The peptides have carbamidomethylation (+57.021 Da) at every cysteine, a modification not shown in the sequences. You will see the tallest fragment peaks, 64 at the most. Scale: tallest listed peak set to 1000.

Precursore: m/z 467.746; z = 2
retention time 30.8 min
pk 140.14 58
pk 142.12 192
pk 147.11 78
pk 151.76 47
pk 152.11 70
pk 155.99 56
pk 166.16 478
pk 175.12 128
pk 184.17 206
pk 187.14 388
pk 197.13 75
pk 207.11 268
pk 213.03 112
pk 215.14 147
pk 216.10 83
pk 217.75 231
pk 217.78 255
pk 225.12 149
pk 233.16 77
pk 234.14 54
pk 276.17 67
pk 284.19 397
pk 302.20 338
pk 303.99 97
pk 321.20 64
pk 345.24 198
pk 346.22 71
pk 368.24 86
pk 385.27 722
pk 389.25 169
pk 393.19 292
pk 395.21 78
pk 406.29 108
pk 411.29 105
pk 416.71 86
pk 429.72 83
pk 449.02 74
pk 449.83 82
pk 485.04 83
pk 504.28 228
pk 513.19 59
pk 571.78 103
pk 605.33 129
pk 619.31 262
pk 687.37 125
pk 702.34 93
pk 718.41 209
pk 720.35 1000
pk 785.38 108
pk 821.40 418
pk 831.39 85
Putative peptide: LTTDDLTR
Estimated confidence: 0.99
Theoretical neutral mass: 933.4767 Da
Share of listed intensity explained: 32%
Bond coverage: 7 of 7
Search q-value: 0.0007
Protein match: Ubiquinol-cytochrome c reductase core protein 2a (uqcrc2a, F1QJE0)
Location: 373-380
Organism: Danio rerio
Neutral mass: 933.477 Da
Stretches of unproven order: none
Peak labels: 175.12 y1; 187.14 a2; 197.13 b2-H2O; 215.14 b2; 276.17 y2; 389.25 y3; 504.28 y4; 619.31 y5; 702.34 y6-H2O; 720.35 y6; 821.40 y7

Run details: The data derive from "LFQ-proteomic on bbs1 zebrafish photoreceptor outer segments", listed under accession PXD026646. Derived from Danio rerio. Sample conditions: material: photoreceptor outer segments (retina); genotype: wild type sibling; time: adult, 5 months; extract: sucrose gradient enriched outer segments. The digestion used trypsin. Fragmentation: HCD; instrument: Q Exactive HF.